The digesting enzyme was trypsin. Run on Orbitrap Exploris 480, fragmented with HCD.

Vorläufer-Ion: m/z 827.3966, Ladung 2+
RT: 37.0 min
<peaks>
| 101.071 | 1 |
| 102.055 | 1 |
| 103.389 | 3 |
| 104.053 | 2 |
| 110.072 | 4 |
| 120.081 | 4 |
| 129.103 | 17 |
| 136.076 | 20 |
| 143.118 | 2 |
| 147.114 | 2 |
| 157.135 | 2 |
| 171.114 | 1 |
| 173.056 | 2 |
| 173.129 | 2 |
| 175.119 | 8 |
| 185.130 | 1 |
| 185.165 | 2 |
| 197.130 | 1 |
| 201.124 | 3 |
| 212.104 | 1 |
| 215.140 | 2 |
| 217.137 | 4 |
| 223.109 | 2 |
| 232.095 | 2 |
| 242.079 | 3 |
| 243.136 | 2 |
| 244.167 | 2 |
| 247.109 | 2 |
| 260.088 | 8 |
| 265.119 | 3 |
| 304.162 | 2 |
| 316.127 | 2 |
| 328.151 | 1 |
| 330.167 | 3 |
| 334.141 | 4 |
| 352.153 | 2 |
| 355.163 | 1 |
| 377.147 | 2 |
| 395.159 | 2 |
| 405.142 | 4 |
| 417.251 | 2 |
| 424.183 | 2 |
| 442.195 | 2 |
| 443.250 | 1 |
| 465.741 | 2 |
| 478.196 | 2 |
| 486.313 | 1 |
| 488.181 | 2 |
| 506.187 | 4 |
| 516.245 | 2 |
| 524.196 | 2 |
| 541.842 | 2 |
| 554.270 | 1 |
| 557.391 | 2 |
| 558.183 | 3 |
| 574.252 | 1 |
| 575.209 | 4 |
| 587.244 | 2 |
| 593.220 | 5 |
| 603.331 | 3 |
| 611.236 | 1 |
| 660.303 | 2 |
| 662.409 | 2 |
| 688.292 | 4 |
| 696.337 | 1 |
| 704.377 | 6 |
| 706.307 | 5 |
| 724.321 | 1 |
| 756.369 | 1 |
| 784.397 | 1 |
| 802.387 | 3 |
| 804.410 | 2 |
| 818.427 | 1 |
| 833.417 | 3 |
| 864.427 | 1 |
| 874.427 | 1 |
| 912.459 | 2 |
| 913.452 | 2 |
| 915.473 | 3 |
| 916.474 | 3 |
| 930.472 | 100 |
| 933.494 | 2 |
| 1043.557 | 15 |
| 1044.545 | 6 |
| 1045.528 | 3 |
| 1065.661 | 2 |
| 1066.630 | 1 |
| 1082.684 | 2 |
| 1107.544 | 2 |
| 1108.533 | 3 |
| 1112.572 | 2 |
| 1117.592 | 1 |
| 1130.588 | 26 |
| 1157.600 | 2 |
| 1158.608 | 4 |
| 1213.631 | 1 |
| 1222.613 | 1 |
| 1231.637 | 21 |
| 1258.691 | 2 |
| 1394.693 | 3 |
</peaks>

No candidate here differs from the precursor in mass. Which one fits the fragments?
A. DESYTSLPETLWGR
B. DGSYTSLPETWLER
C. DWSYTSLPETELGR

B (DGSYTSLPETWLER). Matched b and y ion counts: 1 for A, 17 for B and 1 for C.

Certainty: 99%
Peak identities:
E immonium 102.055
Y immonium 136.076
b2 173.056
int(SL-CO) 173.129
y1 175.119
int(SL) 201.124
int(LE-CO) 215.140
a3 232.095
b3-H2O 242.079
int(LE) 243.136
int(YT-H2O) 247.109
b3 260.088
int(YT) 265.119
y2 304.162
int(PET) 328.151
int(SYT-H2O) 334.141
int(SYT) 352.153
b4-H2O 405.142
y3 417.251
y7^2 465.741
b5-H2O 506.187
b5 524.196
b6-H2O 593.220
y4 603.331
b6 611.236
y5 704.377
b7-H2O 706.307
b7 724.321
y6 833.417
y7-H2O 912.459
y7-NH3 913.452
y7 930.472
y8 1043.557
y9-H2O 1112.572
y9 1130.588
y10-H2O 1213.631
y10 1231.637
y11 1394.693